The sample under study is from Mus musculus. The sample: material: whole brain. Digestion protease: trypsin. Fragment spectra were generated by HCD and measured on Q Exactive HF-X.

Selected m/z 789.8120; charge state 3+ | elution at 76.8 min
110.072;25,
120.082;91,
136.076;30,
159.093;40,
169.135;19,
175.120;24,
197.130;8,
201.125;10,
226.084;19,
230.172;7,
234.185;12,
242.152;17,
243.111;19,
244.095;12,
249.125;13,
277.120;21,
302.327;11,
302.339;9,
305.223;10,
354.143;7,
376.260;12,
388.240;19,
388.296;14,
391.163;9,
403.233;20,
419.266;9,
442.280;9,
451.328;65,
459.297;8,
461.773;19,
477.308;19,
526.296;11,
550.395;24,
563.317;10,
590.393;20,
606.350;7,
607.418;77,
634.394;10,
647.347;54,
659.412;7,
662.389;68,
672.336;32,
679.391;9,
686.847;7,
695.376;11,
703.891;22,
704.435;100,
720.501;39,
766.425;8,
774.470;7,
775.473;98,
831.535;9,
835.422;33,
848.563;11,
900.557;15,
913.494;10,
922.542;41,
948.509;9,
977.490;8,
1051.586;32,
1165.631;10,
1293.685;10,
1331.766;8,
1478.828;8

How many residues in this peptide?
A total of 16 residues.

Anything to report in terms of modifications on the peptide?
Affirmative: a TMTpro tag on the N-terminus and a TMTpro tag on K16.

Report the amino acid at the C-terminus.
Lysine [K].

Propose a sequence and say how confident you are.
[TMTpro]-NSGVLFENQLLQIGVK[TMTpro]
Certainty: confident

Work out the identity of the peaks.
120.082 = immonium F, 226.084 = int EN-H2O, 242.152 = int QL, 243.111 = int NQ, 244.095 = int EN, 249.125 = int FE-CO, 277.120 = int FE, 391.163 = int FEN, 419.266 = b1+, 451.328 = y1+, 550.395 = y2+, 563.317 = b3+, 590.393 = y3-NH3+, 607.418 = y3+, 634.394 = a4+, 662.389 = b4+, 720.501 = y4+, 775.473 = b5+, 831.535 = y5-NH3+, 848.563 = y5+, 922.542 = b6+, 1051.586 = b7+, 1165.631 = b8+, 1293.685 = b9+

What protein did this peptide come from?
AP-2 complex subunit alpha-1 (Ap2a1, P17426), residues 751 to 766.

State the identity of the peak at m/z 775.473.
That's b5+ at m/z 775.473, in other words the first 5 residues (NSGVL), charge 1+.

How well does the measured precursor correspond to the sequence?
The mass error is +13.6 ppm, as the calculated m/z is 789.8012.

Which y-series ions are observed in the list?
y1, y2, y3, y4 and y5.